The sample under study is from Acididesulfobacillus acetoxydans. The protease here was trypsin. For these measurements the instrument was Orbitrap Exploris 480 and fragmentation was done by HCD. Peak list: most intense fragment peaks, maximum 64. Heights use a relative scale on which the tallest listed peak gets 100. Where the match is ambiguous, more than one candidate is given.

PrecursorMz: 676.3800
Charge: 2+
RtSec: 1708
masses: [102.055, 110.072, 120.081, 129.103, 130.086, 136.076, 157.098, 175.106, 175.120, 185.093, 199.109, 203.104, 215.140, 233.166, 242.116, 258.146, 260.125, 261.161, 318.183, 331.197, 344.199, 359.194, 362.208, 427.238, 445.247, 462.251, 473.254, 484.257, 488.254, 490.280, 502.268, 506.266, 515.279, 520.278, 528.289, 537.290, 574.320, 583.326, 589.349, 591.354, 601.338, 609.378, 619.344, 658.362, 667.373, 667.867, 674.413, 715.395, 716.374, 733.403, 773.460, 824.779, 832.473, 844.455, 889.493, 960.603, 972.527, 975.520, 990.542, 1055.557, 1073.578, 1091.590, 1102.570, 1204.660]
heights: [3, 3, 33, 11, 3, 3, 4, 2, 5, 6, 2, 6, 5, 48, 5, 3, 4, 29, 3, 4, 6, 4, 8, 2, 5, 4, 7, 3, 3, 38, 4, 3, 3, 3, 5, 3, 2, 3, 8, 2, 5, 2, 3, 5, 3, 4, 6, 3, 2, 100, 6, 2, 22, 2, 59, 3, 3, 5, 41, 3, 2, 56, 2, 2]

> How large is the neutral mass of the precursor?
The m/z less the proton mass (1.00728), all multiplied by 2, is 1350.745 Da.

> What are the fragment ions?
175.120 (y1) | 490.280 (y4) | 589.349 (y5) | 733.403 (y7) | 832.473 (y8) | 889.493 (y9) | 445.247 (y9²⁺) | 990.542 (y10) | 1091.590 (y11) | 261.161 (b2) | 362.208 (b3) | 520.278 (b5) | 619.344 (b6) | 473.254 (y4-NH3) | 715.395 (y7-H2O) | 716.374 (y7-NH3) | 972.527 (y10-H2O) | 1073.578 (y11-H2O) | 537.290 (y11-H2O²⁺) | 344.199 (b3-H2O) | 502.268 (b5-H2O) | 601.338 (b6-H2O) | 658.362 (b7-H2O) | 844.455 (b9-H2O) | 233.166 (a2) | 591.354 (a6) | 667.373 (precursor-H2O²⁺) | 667.867 (precursor-NH3²⁺) | 129.103 (int GV-CO) | 157.098 (int GV) | 185.093 (int TT-H2O) | 203.104 (int TT) | 215.140 (int LT) | 242.116 (int TTG-H2O) | 258.146 (int TGV) | 260.125 (int TTG) | 359.194 (int TTGV) | 120.081 (immonium F)

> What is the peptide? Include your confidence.
1. FLTTGVGSVPFAR (99%)

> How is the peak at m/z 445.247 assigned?
The annotation at m/z 445.247 is y9²⁺, which stands for the last 9 residues (GVGSVPFAR), charge 2+.

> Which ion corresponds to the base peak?
m/z 733.403 is y7: the last 7 residues (GSVPFAR), charge 1+.

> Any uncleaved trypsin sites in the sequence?
There are none.

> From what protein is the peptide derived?
Methionine synthase vitamin-B12 independent (DEACI_0215, A0A8S0VYC9), residues 26 to 38.